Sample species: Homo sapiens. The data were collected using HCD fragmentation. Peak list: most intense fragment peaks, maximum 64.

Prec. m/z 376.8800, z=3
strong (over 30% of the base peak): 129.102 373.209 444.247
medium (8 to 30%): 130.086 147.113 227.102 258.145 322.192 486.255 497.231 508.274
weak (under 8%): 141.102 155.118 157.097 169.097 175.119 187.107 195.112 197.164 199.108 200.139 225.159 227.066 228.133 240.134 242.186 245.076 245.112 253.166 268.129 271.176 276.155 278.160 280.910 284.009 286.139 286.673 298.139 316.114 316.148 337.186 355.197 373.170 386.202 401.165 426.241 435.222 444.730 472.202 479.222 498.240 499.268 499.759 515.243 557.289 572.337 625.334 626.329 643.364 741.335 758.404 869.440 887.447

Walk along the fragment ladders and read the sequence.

The precursor at m/z 376.8800, charge 3+, has a neutral mass of 1127.618 Da.

The y ions, taken from the C-terminus, build up from water plus a proton (19.018):
y1 147.113: +128.095 = K
y2 276.155: +129.042 = E
y3 373.209: +97.054 = P
y4 444.247: +71.038 = A
y5 572.337: +128.090 = K
y ion 758.404: +186.067 = perhaps W, or A + D, or E + G (order unknown)
y ion 887.447: +129.043 = E
The last y ion falls 241.18 short of MH+, which corresponds to perhaps K + L/I (order unknown)

The b series goes from the N-terminus, and its starting value is a proton (1.007):
b2 242.186: +241.179 = perhaps K + L/I (order unknown)
b4 486.255: +244.069 = perhaps D + E, or M(+15.99) + P (order unknown)
b5 557.289: +71.034 = A

Across the two ladders, b 486.255 to the complement of y 758.404: 115.03 = D

What the steps support is <241.179>EDAKAPEK; they leave the rest open.

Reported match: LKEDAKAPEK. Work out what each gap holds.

241.179: LK, 241.179 by calculation
Peptide mass: 1127.619 Da (calculated).

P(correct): 99%
Ion assignments: [(147.113, "y(1)"), (276.155, "y(2)"), (373.209, "y(3)"), (187.107, "y(3)^2"), (444.247, "y(4)"), (572.337, "y(5)"), (286.673, "y(5)^2"), (322.192, "y(6)^2"), (758.404, "y(7)"), (887.447, "y(8)"), (508.274, "y(9)^2"), (242.186, "b(2)"), (486.255, "b(4)"), (557.289, "b(5)"), (129.102, "y(1)-H2O"), (130.086, "y(1)-NH3"), (258.145, "y(2)-H2O"), (355.197, "y(3)-H2O"), (278.160, "y(5)-NH3^2"), (869.440, "y(8)-H2O"), (435.222, "y(8)-H2O^2"), (499.268, "y(9)-H2O^2"), (499.759, "y(9)-NH3^2"), (225.159, "b(2)-NH3"), (141.102, "internal AP-CO"), (169.097, "internal AP"), (199.108, "internal PE-CO"), (200.139, "internal AK"), (227.066, "internal ED-H2O"), (227.102, "internal PE"), (245.076, "internal ED"), (271.176, "internal AKA"), (298.139, "internal APE"), (316.114, "internal EDA"), (373.170, "internal KED"), (386.202, "internal DAKA")]